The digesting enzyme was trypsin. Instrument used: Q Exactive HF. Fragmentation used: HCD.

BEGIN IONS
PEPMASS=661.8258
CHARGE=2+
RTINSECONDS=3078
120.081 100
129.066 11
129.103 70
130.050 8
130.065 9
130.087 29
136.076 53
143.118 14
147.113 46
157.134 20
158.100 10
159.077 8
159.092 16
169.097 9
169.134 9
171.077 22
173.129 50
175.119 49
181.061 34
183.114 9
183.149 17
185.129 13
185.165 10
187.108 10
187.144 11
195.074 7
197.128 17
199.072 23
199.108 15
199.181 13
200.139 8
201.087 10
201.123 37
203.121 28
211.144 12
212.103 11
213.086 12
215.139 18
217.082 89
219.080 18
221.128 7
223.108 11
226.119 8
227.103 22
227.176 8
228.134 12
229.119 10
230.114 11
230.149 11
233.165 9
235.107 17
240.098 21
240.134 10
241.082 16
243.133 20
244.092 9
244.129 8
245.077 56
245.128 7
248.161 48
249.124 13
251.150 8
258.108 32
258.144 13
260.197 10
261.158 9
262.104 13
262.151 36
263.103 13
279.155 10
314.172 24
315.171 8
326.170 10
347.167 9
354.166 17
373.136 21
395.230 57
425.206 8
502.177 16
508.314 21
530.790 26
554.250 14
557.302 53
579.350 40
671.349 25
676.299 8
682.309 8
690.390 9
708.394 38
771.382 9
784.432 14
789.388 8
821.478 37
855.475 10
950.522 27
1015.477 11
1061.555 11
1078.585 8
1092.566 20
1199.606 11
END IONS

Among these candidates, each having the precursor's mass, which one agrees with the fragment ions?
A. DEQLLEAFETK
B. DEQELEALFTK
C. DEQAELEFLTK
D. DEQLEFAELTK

Selected: B, DEQELEALFTK. The matched b and y ions number 6 for A, 12 for B, 7 for C and 7 for D.

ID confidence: 99%
Assigned peaks:
147.113: y(1)
248.161: y(2)
395.230: y(3)
508.314: y(4)
579.350: y(5)
708.394: y(6)
821.478: y(7)
950.522: y(8)
1078.585: y(9)
245.077: b(2)
373.136: b(3)
502.177: b(4)
129.103: y(1)-18
130.087: y(1)-17
230.149: y(2)-18
1061.555: y(9)-17
530.790: y(9)-18^2
217.082: a(2)
314.172: internal LEA
120.081: immonium F